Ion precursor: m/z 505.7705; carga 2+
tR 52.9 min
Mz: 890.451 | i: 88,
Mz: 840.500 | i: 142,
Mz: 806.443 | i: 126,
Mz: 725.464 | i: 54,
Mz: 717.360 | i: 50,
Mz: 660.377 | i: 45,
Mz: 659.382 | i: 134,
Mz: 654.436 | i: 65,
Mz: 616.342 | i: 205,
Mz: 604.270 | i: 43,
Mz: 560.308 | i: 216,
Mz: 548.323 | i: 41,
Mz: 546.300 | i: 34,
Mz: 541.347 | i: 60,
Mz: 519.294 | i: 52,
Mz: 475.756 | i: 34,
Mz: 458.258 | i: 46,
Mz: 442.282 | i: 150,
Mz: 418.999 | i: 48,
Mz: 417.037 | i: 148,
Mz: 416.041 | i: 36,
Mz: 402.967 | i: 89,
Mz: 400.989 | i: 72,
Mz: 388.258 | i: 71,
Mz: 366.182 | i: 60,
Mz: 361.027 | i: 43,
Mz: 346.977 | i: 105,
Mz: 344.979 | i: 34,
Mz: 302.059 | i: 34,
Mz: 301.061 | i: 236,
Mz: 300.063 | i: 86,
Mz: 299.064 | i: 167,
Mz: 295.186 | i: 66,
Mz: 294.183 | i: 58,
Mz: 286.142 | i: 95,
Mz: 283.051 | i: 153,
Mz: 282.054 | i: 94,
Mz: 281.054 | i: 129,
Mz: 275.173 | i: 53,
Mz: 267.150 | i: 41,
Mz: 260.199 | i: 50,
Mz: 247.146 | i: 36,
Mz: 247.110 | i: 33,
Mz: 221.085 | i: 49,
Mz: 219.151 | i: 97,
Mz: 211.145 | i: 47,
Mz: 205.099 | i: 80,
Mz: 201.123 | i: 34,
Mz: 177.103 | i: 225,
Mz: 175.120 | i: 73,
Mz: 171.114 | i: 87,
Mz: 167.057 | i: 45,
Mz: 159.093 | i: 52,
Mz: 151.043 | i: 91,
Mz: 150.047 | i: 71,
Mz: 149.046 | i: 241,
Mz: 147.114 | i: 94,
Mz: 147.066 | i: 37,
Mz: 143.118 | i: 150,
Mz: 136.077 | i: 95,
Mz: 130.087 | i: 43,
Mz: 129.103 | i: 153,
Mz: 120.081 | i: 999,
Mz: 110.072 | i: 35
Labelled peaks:
y1 147.114
y3 275.173
y4 388.258
y6 560.308
y7 659.382
y8 806.443
b2 205.099
y1-H2O 129.103
y1-NH3 130.087
y2-NH3 201.123
a2 177.103
int(GDL) 286.142
immonium F 120.081
Top candidate: GFFVGDLGAK - very high, 99%
Modifications: none | Calculated monoisotopic mass: 1009.5233 Da | Precursor mass error: +3.1 ppm | Explained intensity: 36% | Protein's organism: Saccharomyces cerevisiae | Measured neutral mass: 1009.526 Da | Stretches of unproven order: G1-F2, G5-D6, G8-A9

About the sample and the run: Species of origin: Saccharomyces cerevisiae. Digestion: trypsin. Which fragmentation method? HCD.